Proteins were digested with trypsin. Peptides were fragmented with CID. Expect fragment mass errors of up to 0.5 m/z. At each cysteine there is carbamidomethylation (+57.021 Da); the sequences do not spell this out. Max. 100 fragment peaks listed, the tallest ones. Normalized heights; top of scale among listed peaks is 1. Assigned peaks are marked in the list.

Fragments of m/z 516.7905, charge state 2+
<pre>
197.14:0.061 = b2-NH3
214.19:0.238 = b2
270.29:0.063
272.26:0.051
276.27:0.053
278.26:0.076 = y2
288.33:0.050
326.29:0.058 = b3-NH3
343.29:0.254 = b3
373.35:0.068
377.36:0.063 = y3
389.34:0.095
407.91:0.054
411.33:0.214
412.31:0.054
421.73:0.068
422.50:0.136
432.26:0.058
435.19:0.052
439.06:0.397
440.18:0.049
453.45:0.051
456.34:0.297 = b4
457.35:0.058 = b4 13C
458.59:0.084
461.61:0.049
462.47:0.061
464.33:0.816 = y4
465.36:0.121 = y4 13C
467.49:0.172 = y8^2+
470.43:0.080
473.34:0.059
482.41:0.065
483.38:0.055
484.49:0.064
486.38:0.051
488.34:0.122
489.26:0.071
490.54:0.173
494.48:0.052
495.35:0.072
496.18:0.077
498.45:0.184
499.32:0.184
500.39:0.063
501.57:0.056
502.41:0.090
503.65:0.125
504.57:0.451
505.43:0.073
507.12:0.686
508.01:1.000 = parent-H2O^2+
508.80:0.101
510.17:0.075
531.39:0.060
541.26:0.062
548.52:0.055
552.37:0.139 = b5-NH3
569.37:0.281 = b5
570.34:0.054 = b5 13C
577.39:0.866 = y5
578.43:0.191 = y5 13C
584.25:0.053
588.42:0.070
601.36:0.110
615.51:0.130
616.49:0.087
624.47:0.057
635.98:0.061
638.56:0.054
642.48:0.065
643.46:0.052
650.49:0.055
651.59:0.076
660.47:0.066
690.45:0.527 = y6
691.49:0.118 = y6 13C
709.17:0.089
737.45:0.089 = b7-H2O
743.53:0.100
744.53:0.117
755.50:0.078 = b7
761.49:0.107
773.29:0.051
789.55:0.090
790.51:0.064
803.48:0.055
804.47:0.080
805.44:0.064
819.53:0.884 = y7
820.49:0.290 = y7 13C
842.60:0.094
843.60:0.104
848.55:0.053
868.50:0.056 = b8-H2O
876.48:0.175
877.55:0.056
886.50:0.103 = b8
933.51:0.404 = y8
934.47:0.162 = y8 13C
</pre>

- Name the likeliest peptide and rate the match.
  VNELISVMK
Match confidence: almost certain, 99%